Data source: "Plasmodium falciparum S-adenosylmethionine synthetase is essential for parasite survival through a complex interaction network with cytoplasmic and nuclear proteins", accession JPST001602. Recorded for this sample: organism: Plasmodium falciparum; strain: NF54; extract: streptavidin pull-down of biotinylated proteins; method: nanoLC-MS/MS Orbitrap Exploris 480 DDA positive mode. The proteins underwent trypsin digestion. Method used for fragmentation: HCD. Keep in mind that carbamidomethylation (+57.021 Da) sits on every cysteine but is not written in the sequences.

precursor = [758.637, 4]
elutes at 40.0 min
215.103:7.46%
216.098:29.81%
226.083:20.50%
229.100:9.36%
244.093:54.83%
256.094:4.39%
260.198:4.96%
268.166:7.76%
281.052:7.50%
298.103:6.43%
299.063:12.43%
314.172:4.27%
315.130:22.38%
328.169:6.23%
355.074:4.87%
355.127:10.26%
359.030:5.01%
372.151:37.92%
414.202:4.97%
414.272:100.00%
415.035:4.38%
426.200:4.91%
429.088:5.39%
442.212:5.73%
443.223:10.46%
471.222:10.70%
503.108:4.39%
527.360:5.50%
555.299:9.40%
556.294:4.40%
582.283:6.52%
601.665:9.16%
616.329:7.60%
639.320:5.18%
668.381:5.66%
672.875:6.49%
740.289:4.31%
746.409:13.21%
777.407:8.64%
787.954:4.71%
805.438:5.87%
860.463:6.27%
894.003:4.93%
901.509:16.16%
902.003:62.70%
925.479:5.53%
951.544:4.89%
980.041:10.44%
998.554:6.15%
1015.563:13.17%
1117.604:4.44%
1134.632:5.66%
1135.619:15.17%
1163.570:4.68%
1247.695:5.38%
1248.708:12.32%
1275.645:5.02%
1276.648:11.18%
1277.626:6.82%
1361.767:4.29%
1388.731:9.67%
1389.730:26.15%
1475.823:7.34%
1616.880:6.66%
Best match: VDVPSQTDNNLEDIFLNNIIHHENIK (probable, 90%)
Formula: C132H207N37O45
Calculated mass: 3030.5047 Da
Bond coverage: 9 of 25
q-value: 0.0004
Neutral mass: 3030.519 Da
Residues the ladder does not order: V1-D2, P4-E12, D13-I14, N18-I20, H21-N24, I25-K26
Annotated peaks:
215.103:7.46% b2+
216.098:29.81% ?
226.083:20.50% ?
229.100:9.36% ?
244.093:54.83% ?
256.094:4.39% ?
260.198:4.96% y2+
268.166:7.76% ?
281.052:7.50% ?
298.103:6.43% ?
299.063:12.43% ?
314.172:4.27% b3+
315.130:22.38% ?
328.169:6.23% ?
355.074:4.87% ?
355.127:10.26% ?
359.030:5.01% ?
372.151:37.92% ?
414.202:4.97% ?
414.272:100.00% ?
415.035:4.38% ?
426.200:4.91% ?
429.088:5.39% ?
442.212:5.73% ?
443.223:10.46% ?
471.222:10.70% ?
503.108:4.39% ?
527.360:5.50% ?
555.299:9.40% ?
556.294:4.40% ?
582.283:6.52% ?
601.665:9.16% ?
616.329:7.60% y10++
639.320:5.18% ?
668.381:5.66% ?
672.875:6.49% y11++
740.289:4.31% ?
746.409:13.21% y12++
777.407:8.64% y6+
787.954:4.71% ?
805.438:5.87% ?
860.463:6.27% y14++
894.003:4.93% ?
901.509:16.16% ?
902.003:62.70% ?
925.479:5.53% ?
951.544:4.89% ?
980.041:10.44% ?
998.554:6.15% ?
1015.563:13.17% ?
1117.604:4.44% y9+
1134.632:5.66% ?
1135.619:15.17% ?
1163.570:4.68% ?
1247.695:5.38% ?
1248.708:12.32% ?
1275.645:5.02% ?
1276.648:11.18% ?
1277.626:6.82% ?
1361.767:4.29% ?
1388.731:9.67% ?
1389.730:26.15% ?
1475.823:7.34% ?
1616.880:6.66% ?